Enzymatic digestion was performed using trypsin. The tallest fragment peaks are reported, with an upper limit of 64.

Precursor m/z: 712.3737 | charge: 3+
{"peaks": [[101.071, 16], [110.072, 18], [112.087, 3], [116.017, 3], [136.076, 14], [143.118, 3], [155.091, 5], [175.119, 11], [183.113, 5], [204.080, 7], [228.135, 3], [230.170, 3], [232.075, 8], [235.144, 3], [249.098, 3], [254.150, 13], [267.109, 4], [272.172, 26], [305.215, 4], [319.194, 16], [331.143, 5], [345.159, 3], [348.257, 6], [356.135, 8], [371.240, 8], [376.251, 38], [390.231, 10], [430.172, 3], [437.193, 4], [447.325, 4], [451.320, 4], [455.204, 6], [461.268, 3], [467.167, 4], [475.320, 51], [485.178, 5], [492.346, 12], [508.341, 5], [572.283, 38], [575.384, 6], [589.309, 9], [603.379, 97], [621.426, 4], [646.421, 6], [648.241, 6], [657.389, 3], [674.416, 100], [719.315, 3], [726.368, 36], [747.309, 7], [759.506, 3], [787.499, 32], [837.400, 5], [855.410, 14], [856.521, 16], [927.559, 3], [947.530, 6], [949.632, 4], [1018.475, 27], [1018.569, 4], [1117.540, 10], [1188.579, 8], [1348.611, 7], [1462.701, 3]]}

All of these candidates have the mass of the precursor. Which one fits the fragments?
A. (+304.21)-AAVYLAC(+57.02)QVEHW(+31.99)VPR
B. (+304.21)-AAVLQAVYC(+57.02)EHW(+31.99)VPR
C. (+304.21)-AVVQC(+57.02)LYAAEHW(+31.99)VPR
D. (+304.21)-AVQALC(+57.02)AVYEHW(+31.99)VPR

Candidate D: (+304.21)-AVQALC(+57.02)AVYEHW(+31.99)VPR.

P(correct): 0.90
Assignments:
| m/z | ion |
|---|---|
| 101.07 | Q immonium |
| 110.07 | H immonium |
| 112.09 | R-NH3 immonium |
| 136.08 | Y immonium |
| 175.12 | y1 |
| 204.08 | int. C(+57.02)A-CO |
| 228.14 | int. VQ |
| 232.08 | int. C(+57.02)A |
| 249.10 | int. EH-H2O |
| 267.11 | int. EH |
| 272.17 | y2 |
| 305.22 | intact tag |
| 331.14 | int. C(+57.02)AV |
| 345.16 | int. ALC(+57.02) |
| 348.26 | a1 |
| 356.14 | int. HW(+31.99) |
| 371.24 | y3 |
| 376.25 | b1 |
| 430.17 | int. YEH |
| 447.33 | a2 |
| 455.20 | int. HW(+31.99)V |
| 467.17 | int. EHW(+31.99)-H2O |
| 475.32 | b2 |
| 485.18 | int. EHW(+31.99) |
| 572.28 | y4-NH3 |
| 575.38 | a3 |
| 589.31 | y4 |
| 603.38 | b3 |
| 646.42 | a4 |
| 648.24 | int. YEHW(+31.99) |
| 657.39 | b4-NH3 |
| 674.42 | b4 |
| 726.37 | y5 |
| 759.51 | a5 |
| 787.50 | b5 |
| 837.40 | y6-H2O |
| 855.41 | y6 |
| 947.53 | b6 |
| 1018.48 | y7 |
| 1018.57 | b7 |
| 1117.54 | y8 |
| 1188.58 | y9 |
| 1348.61 | y10 |